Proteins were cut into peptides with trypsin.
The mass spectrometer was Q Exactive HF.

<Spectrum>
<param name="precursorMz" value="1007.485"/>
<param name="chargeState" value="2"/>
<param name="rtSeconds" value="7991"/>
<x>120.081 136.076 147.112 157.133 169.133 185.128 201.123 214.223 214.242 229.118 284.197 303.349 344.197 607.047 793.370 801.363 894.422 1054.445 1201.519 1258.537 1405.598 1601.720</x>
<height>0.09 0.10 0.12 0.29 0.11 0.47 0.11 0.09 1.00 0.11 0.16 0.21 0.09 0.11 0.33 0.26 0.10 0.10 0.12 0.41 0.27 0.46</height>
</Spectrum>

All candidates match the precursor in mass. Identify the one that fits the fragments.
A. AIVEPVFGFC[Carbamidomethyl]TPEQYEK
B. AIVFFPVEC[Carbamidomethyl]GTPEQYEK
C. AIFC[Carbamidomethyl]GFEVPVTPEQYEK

Candidate A: AIVEPVFGFC[Carbamidomethyl]TPEQYEK. Match counts for b and y ions: 11 for A, 5 for B and 4 for C.

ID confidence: 0.99
Fragment ions: 120.08 (imm. F), 136.08 (imm. Y), 147.11 (y1), 157.13 (a2), 185.13 (b2), 201.12 (internal VE-CO), 229.12 (internal VE), 284.20 (b3), 344.20 (internal PVF), 793.37 (y6), 801.36 (y13^2), 894.42 (y7), 1054.45 (y8), 1201.52 (y9), 1258.54 (y10), 1405.60 (y11), 1601.72 (y13)